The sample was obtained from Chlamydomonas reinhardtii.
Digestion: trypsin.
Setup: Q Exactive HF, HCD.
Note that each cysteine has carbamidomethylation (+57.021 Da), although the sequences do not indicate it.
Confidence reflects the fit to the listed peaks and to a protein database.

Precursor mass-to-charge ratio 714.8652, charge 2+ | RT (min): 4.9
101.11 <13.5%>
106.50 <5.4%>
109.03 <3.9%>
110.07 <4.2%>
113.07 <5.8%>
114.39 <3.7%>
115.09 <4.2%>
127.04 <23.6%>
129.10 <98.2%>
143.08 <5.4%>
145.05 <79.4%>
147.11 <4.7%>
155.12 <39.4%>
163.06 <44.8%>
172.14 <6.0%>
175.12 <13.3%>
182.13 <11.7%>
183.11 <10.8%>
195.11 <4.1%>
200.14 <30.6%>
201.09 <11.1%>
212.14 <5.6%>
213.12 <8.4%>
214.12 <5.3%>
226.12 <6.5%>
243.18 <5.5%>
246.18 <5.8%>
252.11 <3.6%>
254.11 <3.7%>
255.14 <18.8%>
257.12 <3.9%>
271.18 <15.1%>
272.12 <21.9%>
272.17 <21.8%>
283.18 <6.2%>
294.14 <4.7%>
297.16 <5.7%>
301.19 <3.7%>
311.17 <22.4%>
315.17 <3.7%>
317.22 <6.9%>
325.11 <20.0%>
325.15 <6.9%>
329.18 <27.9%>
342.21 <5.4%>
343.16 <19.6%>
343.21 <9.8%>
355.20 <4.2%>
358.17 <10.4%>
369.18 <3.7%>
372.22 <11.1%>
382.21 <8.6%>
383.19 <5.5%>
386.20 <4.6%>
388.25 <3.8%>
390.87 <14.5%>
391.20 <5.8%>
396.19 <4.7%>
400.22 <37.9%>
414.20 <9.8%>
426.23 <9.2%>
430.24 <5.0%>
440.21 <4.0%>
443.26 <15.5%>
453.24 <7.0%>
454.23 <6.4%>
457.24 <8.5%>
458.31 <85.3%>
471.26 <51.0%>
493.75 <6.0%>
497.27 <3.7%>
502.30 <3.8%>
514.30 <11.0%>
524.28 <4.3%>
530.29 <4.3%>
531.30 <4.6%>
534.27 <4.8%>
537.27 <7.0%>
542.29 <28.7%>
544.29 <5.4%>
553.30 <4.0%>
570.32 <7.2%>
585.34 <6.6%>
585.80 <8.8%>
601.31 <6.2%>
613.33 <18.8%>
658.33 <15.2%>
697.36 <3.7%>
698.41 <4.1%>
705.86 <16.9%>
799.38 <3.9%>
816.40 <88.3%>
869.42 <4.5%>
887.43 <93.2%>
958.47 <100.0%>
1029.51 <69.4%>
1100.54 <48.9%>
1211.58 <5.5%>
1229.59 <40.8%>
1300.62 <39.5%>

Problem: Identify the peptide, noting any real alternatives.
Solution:
* KAEAAAATGGGNSAPR: almost certain

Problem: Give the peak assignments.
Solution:
- y1, 175.12
- y2, 272.17
- y3, 343.21
- y4, 430.24
- y7, 658.33
- y9, 816.40
- y10, 887.43
- y11, 958.47
- y12, 1029.51
- y13, 1100.54
- y14, 1229.59
- y15, 1300.62
- b2, 200.14
- b3, 329.18
- b4, 400.22
- b5, 471.26
- b6, 542.29
- b7, 613.33
- b9²⁺, 386.20
- y2-NH3, 255.14
- y10-H2O, 869.42
- y14-H2O, 1211.58
- b2-H2O, 182.13
- b2-NH3, 183.11
- b3-H2O, 311.17
- b4-H2O, 382.21
- b4-NH3, 383.19
- b5-H2O, 453.24
- b5-NH3, 454.23
- b6-H2O, 524.28
- a1, 101.11
- a2, 172.14
- a3, 301.19
- a4, 372.22
- a5, 443.26
- a6, 514.30
- a7, 585.34
- precursor-H2O²⁺, 705.86
- AA-CO internal, 115.09
- AA internal, 143.08
- AE internal, 201.09
- AAA internal, 214.12
- AEA-H2O internal, 254.11
- AEA internal, 272.12
- AAAT internal, 315.17
- AEAA internal, 343.16

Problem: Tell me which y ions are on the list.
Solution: y1, y2, y3, y4, y7, y9, y10, y11, y12, y13, y14 and y15.

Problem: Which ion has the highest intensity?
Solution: m/z 958.47 represents y11, namely the last 11 residues (AATGGGNSAPR), charge 1+.